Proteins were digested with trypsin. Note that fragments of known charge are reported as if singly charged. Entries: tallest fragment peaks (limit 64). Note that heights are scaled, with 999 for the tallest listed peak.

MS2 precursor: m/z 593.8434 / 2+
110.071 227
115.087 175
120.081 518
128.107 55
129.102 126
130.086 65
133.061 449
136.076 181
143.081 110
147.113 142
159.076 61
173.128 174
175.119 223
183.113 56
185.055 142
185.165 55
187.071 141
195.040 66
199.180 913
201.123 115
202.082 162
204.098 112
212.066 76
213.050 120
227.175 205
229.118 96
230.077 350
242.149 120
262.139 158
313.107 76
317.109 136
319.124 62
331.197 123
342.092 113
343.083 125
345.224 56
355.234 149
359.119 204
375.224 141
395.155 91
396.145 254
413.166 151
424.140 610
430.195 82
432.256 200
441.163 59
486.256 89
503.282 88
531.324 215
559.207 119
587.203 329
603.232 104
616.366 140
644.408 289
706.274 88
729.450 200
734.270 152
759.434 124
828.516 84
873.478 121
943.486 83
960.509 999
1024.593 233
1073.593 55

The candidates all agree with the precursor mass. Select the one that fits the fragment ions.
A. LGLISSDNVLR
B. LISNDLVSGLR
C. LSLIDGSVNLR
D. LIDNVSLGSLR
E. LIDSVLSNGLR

The peptide is LISNDLVSGLR (B).

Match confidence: near certain
Fragment ions: 960.509 y9; 199.180 a2; 644.408 y6; 175.119 y1; 531.324 y5; 227.175 b2; 432.256 y4; 317.109 internal SND; 759.434 y7; 873.478 y8; 943.486 y9-NH3; 430.195 internal ISND; 345.224 y3; 1073.593 y10